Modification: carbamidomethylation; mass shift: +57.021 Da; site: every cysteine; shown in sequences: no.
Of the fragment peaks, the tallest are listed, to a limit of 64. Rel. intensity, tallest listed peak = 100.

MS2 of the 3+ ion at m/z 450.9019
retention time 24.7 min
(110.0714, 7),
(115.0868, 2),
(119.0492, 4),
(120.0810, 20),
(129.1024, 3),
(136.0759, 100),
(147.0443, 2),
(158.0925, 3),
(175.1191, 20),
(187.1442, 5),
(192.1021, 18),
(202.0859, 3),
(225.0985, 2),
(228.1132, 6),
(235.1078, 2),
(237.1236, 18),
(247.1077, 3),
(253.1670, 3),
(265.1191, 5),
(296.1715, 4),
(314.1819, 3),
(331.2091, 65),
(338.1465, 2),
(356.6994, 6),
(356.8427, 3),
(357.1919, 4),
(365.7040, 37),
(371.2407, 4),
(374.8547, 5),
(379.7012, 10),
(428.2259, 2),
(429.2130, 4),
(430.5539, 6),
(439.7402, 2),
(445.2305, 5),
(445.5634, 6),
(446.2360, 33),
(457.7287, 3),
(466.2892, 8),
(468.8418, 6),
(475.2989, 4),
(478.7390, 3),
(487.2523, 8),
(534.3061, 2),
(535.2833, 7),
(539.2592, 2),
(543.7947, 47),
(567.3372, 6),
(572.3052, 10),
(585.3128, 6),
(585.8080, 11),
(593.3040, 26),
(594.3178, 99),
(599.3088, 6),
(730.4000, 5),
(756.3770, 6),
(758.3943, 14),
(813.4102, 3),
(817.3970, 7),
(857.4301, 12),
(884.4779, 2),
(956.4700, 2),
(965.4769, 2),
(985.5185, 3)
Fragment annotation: y1 175.12, y3 331.21, y4 446.24, y5 593.30, y7 817.40, y8++ 487.25, y9++ 543.79, y10++ 594.32, b2 265.12, b4 534.31, b6 758.39, b6++ 379.70, b9++ 539.26, y1-NH3 158.09, y3-NH3 314.18, y4-H2O 428.23, y4-NH3 429.21, y8-NH3 956.47, y8-NH3++ 478.74, y9-NH3++ 535.28, y10-H2O++ 585.31, y10-NH3++ 585.81, b2-H2O 247.11, a2 237.12, a6 730.40, precursor-NH3+++ 445.23, internal SH 225.10, internal TLR 371.24, imm H 110.07, imm F 120.08, imm Y 136.08, precursor-NH3+++ 13C 445.56
Suggested sequence: YTLRSHFDGVR
Confidence in the match: firm, 99%
Modified residues: none
Elemental formula: C60H91N19O17
Theoretical neutral mass: 1349.6840 Da
Precursor mass error: -0.1 ppm
Cleavages seen: 9 of 10
Taxon: Homo sapiens
Observed mass: 1349.684 Da
Order taken from the database: S5-H6

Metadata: Organism(s): Homo sapiens. The digestion used trypsin. MS/MS acquired on Orbitrap Fusion Lumos.